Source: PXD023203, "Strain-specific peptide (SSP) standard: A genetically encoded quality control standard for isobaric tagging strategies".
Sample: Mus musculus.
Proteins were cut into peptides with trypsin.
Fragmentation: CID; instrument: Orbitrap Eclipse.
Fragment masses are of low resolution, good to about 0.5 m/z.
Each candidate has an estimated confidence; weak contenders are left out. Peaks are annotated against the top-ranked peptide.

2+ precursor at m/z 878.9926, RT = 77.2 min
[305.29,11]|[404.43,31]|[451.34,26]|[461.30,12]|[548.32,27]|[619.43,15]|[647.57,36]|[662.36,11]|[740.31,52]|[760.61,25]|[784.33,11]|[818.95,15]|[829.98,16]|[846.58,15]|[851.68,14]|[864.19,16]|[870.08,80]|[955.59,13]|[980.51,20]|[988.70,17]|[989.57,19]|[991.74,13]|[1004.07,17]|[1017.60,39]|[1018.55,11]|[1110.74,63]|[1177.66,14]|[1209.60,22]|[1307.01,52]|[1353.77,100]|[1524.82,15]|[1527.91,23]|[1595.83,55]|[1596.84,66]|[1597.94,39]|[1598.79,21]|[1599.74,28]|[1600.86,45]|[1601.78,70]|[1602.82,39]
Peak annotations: 404.43 is b1, 451.34 is y1, 461.30 is b2, 548.32 is b3, 619.43 is a4, 647.57 is b4, 740.31 is y4, 760.61 is b5, 870.08 is precursor-H2O^2, 980.51 is y6-NH3, 989.57 is a7, 1017.60 is b7, 1018.55 is b7 M+1, 1110.74 is y7, 1177.66 is b9, 1209.60 is y8, 1353.77 is y10
Rank 1: (+304.21)-VGSVLQEGCEK(+304.21)
Confidence: near certain
Calculated mass: 1755.9686 Da; Matched intensity: 49%; Backbone bonds with an ion: 8 of 10; Residues whose order the peaks leave open: Q6-E7, G8-C9